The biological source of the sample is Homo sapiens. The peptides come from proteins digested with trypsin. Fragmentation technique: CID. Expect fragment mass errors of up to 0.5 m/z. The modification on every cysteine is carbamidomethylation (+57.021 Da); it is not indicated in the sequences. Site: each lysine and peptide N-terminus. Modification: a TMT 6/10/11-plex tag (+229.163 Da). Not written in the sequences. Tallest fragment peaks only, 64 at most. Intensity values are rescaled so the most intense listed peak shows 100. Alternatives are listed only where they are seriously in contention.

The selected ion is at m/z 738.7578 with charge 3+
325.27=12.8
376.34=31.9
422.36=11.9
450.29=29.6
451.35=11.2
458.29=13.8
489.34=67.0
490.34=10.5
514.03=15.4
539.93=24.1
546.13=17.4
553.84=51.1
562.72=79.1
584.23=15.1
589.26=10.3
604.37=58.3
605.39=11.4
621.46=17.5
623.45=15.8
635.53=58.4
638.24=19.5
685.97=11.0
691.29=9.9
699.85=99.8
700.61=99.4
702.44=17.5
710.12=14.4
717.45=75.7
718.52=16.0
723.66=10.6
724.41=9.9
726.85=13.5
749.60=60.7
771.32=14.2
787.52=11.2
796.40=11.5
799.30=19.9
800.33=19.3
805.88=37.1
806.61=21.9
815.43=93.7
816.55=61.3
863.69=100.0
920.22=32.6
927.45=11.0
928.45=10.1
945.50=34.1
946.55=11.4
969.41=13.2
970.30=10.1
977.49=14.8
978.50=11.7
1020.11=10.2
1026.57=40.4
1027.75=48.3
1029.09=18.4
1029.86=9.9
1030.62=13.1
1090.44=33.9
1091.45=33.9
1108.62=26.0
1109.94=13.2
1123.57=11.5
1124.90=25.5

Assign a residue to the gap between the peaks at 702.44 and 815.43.
The separation is 112.99, consistent with leucine or isoleucine (L/I) at residue mass 113.08.

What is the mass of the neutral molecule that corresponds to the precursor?
2213.252 Da, the result of (m/z minus 1.00728) times 3.

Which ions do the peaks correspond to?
{"863.69": "b13(2+)", "699.85": "b10(2+)", "815.43": "b5", "717.45": "y4", "489.34": "y2", "816.55": "y5", "749.60": "b11(2+)", "635.53": "b9(2+)", "604.37": "y3", "553.84": "b8(2+)", "805.88": "b12(2+)", "945.50": "y6", "920.22": "b14(2+)", "376.34": "y1", "1108.62": "y7", "702.44": "b4", "718.52": "y4 iso1", "623.45": "y8(2+)", "458.29": "b2", "605.39": "y3 iso1", "946.55": "y6 iso1", "787.52": "a5", "490.34": "y2 iso1"}

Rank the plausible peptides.
VEPFLPGHYEVLDLK (confident)

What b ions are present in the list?
b2, b4, b5, b8, b9, b10, b11, b12, b13 and b14.

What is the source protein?
Asparagine synthetase [glutamine-hydrolyzing] (ASNS, P08243), residues 177 to 191.

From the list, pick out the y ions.
y1, y2, y3, y4, y5, y6, y7 and y8.

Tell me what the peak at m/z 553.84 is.
The annotation at m/z 553.84 is b8(2+), which stands for the first 8 residues (VEPFLPGH), charge 2+.